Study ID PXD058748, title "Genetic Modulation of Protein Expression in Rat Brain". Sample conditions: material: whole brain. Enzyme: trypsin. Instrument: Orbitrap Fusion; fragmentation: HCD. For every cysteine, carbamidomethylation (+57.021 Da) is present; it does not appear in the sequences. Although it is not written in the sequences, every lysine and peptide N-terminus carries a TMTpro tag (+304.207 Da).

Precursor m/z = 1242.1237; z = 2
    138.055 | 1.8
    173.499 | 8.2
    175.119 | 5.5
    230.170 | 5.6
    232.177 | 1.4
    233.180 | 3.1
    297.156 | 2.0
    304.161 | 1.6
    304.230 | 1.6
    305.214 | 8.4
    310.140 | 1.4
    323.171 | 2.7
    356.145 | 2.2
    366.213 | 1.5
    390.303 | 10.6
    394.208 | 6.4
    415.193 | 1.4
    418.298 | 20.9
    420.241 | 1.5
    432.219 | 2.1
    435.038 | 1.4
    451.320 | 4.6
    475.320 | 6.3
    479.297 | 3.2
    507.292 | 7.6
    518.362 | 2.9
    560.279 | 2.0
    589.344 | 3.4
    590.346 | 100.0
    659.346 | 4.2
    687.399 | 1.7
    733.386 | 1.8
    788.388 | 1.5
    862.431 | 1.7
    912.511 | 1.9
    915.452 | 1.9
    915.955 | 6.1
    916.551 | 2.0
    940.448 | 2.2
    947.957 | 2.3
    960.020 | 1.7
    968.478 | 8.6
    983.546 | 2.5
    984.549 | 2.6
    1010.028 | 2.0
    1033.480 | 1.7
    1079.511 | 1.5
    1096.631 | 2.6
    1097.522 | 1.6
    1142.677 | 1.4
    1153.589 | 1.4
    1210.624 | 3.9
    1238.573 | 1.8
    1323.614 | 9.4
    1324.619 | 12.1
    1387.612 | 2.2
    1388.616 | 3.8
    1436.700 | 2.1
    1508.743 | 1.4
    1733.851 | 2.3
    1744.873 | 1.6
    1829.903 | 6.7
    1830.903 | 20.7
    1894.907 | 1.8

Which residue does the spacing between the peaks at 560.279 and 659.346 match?
That is a gap of 99.067, so it matches valine (V) (residue mass 99.068).

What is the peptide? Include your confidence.
IGDPPQALPEEPM[+15.9949]EVQGAER, 0.99

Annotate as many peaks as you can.
m/z 590.346: b3
m/z 418.298: b1
m/z 1324.619: y12-CH4SO M+1
m/z 390.303: a1
m/z 1323.614: y12-CH4SO
m/z 968.478: y9-CH4SO
m/z 305.214: cleaved tag
m/z 507.292: int. PPQAL
m/z 1829.903: y17-CH4SO
m/z 394.208: int. PPQA
m/z 475.320: b2
m/z 175.119: y1
m/z 659.346: y6
m/z 323.171: int. PPQ
m/z 1096.631: b8
m/z 984.549: b7 M+1
m/z 983.546: b7
m/z 356.145: int. PEE
m/z 1387.612: y12
m/z 1436.700: y13-CH4SO
m/z 432.219: y4
m/z 297.156: int. PQA
m/z 560.279: y5
m/z 912.511: b6
m/z 687.399: b4
m/z 1033.480: y19²⁺
m/z 304.161: y2
m/z 1097.522: y10-CH4SO
m/z 788.388: y7
m/z 310.140: int. DPP
m/z 415.193: y4-NH3

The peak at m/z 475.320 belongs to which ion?
The peak at m/z 475.320 is the ion b2, which here means the first 2 residues (IG), charge 1+.